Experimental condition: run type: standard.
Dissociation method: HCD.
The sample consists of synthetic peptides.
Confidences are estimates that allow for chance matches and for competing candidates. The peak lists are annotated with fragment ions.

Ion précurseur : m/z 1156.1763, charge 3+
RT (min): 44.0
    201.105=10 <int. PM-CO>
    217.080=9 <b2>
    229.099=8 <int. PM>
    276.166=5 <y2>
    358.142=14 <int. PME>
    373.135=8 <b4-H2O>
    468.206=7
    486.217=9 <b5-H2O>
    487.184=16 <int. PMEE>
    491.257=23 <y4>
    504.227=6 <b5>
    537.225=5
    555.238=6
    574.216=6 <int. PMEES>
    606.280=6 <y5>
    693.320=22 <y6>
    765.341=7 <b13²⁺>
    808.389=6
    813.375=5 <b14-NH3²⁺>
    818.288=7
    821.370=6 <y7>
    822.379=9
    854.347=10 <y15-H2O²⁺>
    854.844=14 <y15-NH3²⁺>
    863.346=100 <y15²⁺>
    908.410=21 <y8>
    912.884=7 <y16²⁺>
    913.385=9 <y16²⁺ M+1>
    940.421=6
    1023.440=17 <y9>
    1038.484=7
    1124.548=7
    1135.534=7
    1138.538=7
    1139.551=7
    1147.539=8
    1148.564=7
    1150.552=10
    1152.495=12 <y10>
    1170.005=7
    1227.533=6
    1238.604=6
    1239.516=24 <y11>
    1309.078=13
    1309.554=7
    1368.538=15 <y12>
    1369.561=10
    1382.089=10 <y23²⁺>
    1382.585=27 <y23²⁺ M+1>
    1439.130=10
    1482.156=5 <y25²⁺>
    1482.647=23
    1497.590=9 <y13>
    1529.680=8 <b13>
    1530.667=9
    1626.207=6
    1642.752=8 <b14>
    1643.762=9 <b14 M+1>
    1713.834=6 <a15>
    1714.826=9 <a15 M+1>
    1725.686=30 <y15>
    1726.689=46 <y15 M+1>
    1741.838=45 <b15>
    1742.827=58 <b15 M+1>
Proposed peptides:
1. SESSLSIFYDREDLVPMEESEDSQSDSQTR, probability 99%
Modified residues: none | Monoisotopic mass: 3465.5002 Da | Bonds covered: 17 of 29